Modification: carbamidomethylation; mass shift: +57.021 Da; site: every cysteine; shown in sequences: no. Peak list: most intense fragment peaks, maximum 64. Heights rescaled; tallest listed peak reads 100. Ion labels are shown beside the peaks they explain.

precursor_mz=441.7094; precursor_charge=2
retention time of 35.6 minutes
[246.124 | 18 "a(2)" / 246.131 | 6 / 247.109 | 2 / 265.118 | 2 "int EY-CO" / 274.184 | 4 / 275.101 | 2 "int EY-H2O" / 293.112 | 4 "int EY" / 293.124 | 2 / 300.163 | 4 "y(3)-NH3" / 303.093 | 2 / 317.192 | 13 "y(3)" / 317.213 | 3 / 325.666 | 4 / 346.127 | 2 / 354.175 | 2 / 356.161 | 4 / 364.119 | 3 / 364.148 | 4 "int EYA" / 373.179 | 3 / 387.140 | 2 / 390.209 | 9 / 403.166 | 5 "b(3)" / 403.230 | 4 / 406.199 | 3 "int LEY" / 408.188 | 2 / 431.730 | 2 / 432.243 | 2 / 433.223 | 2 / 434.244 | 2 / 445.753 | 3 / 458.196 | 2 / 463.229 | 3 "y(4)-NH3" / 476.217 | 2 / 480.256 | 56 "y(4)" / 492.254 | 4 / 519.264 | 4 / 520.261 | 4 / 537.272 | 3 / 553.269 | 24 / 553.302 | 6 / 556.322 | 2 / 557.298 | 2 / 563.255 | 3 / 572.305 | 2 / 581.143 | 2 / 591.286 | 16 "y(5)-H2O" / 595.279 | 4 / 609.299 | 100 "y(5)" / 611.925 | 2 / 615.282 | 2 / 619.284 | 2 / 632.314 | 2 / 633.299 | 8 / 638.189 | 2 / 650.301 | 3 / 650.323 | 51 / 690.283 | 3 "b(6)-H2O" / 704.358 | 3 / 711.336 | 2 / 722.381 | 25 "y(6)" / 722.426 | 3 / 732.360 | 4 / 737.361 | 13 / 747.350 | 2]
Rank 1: CLEYAAR (99%)
Modified residues: only the fixed ones; Molecular formula: C37H59N11O12S; Precursor error: -2.6 ppm; Share of listed intensity explained: 53%; Source protein: Probable electron transfer flavoprotein-ubiquinone oxidoreductase, mitochondrial (SPAC20G8.04c, P87111); Position in protein: 376-382; Protein's organism: Schizosaccharomyces pombe

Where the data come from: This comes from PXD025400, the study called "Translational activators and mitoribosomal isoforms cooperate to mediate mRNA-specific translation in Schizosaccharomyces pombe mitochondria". The sample was taken from Schizosaccharomyces pombe 927. Anti-cMyc immunoprecipitation from mitochondria (Mg2+), short SDS-PAGE migration, Coomassie staining, in-gel trypsin digestion; nanoElute C18 Aurora column 100 min gradient, timsTOF Pro PASEF DDA, m/z 100-1700. The sample: material: mitochondria; extract: anti-cMyc immunoprecipitate. Proteins were subjected to digestion with trypsin. The measurements were made on timsTOF Pro.